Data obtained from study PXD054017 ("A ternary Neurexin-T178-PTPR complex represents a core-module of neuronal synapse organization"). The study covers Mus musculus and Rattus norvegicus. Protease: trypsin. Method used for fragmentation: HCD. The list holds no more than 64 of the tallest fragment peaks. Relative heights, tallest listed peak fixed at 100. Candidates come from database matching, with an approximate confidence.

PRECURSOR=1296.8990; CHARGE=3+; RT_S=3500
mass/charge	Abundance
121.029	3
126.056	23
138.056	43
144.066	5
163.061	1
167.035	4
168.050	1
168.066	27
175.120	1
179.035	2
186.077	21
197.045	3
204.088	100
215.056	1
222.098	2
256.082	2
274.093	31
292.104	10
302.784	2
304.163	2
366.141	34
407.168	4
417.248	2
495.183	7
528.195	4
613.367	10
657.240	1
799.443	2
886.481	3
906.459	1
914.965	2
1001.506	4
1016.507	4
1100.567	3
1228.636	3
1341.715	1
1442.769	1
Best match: SGGNATLQVDSWPVIER, glycosylated (about 2060 Da of glycan, composition uncertain)
How sure: 90%
Other possibilities: nothing close
Neutral mass: 3887.675 Da
Marked peaks:
- ox HexNAc fragment, 138.06
- ox HexNAc fragment, 144.07
- ox HexNAc-2H2O, 168.07
- y(1), 175.12
- ox HexNAc-H2O, 186.08
- ox HexNAc, 204.09
- ox NeuAc-H2O, 274.09
- ox NeuAc, 292.10
- y(2), 304.16
- ox HexHexNAc, 366.14
- y(3), 417.25
- ox Hex2HexNAc, 528.20
- y(5), 613.37
- ox HexHexNAcNeuAc, 657.24
- y(6), 799.44
- y(7), 886.48
- Y0^2, 914.97
- y(8), 1001.51
- Y1^2, 1016.51
- y(9), 1100.57
- y(10), 1228.64
- y(11), 1341.72
- y(12), 1442.77